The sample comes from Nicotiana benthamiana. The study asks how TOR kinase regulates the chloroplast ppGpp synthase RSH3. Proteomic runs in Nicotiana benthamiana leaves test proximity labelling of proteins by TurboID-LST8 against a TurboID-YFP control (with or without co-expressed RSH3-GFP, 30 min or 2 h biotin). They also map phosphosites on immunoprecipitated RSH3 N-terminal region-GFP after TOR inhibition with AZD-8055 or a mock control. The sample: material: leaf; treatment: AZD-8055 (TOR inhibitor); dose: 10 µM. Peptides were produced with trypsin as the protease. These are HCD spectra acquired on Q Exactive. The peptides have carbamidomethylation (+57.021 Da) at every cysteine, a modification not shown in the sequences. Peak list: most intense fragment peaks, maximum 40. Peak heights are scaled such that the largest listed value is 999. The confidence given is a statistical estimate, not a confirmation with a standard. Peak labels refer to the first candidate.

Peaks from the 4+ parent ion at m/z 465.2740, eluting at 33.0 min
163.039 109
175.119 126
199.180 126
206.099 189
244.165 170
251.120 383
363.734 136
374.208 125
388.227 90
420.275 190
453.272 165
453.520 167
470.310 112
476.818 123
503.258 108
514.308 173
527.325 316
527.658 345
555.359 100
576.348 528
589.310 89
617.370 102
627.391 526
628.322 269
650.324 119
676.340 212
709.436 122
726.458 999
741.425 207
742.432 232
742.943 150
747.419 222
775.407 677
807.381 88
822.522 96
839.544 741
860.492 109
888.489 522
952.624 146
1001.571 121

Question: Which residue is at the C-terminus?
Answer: Lysine, symbol K.

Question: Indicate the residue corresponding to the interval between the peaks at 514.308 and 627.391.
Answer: Subtraction gives 113.083, which matches the residue mass of leucine or isoleucine (L/I) (113.084).

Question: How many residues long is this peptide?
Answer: 16 residues.

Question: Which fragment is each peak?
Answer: 244.165 = y(2)+, 514.308 = y(4)+, 627.391 = y(5)+, 726.458 = y(6)+, 363.734 = y(6)++, 839.544 = y(7)+, 420.275 = y(7)++, 952.624 = y(8)+, 476.818 = y(8)++, 527.325 = y(14)+++, 576.348 = y(15)+++, 807.381 = b(7)+, 709.436 = y(6)-NH3+, 822.522 = y(7)-NH3+, 251.120 = a(2)+, 527.658 = y(14)+++ isotope

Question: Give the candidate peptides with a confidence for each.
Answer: MFLRGDSVIIVLRNPK, probability 99%

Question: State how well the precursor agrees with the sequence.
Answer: Referenced to the computed m/z of 465.2737, the error is +0.6 ppm.